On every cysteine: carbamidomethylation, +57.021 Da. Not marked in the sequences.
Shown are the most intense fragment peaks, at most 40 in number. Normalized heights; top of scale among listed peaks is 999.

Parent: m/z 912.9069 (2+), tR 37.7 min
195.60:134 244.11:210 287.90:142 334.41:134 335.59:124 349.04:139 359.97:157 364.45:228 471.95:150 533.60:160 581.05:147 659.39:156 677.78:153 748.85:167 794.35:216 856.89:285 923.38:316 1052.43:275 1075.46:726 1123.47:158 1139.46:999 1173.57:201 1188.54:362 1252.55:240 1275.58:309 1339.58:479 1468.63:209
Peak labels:
  794.35 y7
  923.38 y8 +E
  1052.43 y9 +E
  1139.46 y10 +S
  1252.55 y11 +L
  1339.58 y12 +S
  1468.63 y13 +E
  1075.46 y10-CH4SO
  1188.54 y11-CH4SO
  1275.58 y12-CH4SO
Interpretation: LGWESLSEEDSNM(+15.99)GVR
Probability: 0.90
Formula: C75H117N21O30S; Error: -0.2 ppm; Matched intensity: 59%; Backbone bonds with an ion: 7 of 15; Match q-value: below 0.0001; Protein match: Cytochrome oxidase c assembly-domain-containing protein (CTHT_0044980, G0S990); Organism: Chaetomium thermophilum; Stretches of unproven order: L1-W3, D10-R16

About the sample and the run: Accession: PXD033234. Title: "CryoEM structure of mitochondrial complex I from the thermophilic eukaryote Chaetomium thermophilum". The sample derives from Thermochaetoides thermophila. Purified complex I reduced with TCEP, alkylated with IAA, digested on S-Trap, C18 desalted; nanoLC on 50 cm C18 column, 45 min gradient, Orbitrap Fusion Lumos data-dependent HCD. Sample conditions: material: purified mitochondrial complex I. Digestion of the proteins employed trypsin. MS/MS on Orbitrap Fusion Lumos, fragmentation by HCD.